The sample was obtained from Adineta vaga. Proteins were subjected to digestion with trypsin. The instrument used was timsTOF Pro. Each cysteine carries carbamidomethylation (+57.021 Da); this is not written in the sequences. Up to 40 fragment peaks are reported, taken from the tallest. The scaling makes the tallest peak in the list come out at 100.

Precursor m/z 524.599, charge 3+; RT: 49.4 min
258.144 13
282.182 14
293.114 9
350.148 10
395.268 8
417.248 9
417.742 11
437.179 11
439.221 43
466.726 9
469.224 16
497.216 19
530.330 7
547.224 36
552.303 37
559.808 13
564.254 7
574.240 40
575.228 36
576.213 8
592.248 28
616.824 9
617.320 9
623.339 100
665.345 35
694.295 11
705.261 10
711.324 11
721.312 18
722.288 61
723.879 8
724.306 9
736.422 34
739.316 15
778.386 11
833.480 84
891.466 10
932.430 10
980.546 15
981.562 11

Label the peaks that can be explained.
[(439.221, "y3 +YEK"), (552.303, "y4 +L"), (623.339, "y5 +A"), (736.422, "y6 +L"), (833.480, "y7 +P"), (417.248, "y7²⁺"), (980.546, "y8 +F"), (616.824, "y10²⁺ +DH"), (665.345, "y11²⁺ +P"), (592.248, "b5"), (739.316, "b6 +F"), (258.144, "y2-H2O"), (437.179, "b4-H2O"), (574.240, "b5-H2O"), (575.228, "b5-NH3"), (721.312, "b6-H2O"), (722.288, "b6-NH3"), (932.430, "b8-NH3"), (466.726, "b8-NH3²⁺"), (564.254, "a5"), (711.324, "a6"), (282.182, "internal PLA"), (293.114, "internal YE"), (350.148, "internal PDH"), (395.268, "internal PLAL"), (497.216, "internal PDHF"), (617.320, "y10²⁺ isotope")]

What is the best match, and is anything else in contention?
QNPDHFPLALYEK (confidence 0.99)

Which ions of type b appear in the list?
b5 and b6.

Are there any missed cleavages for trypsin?
There are none.

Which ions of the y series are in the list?
y3, y4, y5, y6, y7, y8, y10 and y11.

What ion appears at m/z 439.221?
m/z 439.221 is labelled y3, which refers to the last 3 residues (YEK), charge 1+.